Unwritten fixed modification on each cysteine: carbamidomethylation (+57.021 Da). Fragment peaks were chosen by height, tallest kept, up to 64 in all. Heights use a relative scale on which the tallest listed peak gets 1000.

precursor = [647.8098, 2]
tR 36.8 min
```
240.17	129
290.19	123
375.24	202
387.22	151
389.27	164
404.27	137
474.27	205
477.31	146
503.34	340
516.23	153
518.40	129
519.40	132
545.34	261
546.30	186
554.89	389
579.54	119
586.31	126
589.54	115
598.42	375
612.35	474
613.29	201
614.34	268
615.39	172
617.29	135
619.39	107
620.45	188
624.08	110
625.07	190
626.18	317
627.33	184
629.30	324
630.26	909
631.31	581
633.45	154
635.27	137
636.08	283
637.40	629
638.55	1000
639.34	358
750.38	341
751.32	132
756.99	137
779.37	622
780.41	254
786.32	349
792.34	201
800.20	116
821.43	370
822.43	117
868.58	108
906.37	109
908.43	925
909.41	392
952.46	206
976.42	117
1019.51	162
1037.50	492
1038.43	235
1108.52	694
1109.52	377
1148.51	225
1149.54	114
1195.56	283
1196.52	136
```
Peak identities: y5 477.31; y6 +C 637.40; y7 +I 750.38; y8 +A 821.43; y9 +M 952.46; b5 474.27; b6 +A 545.34; b10 976.42; b12 +AT 1148.51; y12 2+ or y6-H2O 619.39; precursor-H2O 2+ 638.55; y7 iso1 751.32; y8 iso1 822.43; b12 iso1 1149.54
Possible identities:
1) GDVAMAICSAATK - high
Modifications: only the fixed ones
Chemical formula: C52H91N15O19S2
Monoisotopic mass: 1293.6057 Da
Precursor mass error: -0.5 ppm
Backbone bonds with an ion: 7 of 12
Protein match: Uncharacterized protein (CHLRE_14g623000v5, A0A2K3CY49)
Neutral mass: 1293.605 Da
Residues the ladder does not order: G1-A4, S9-A10, A11-T12

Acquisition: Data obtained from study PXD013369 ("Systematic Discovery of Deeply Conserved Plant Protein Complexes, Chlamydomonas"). Origin (species): Chlamydomonas reinhardtii. Sample details: run type: fraction series; material: whole cells; fraction: 50. Protein cleavage by trypsin. Fragmentation: CID. Fragments were measured at unit resolution, so match them within 0.5 m/z.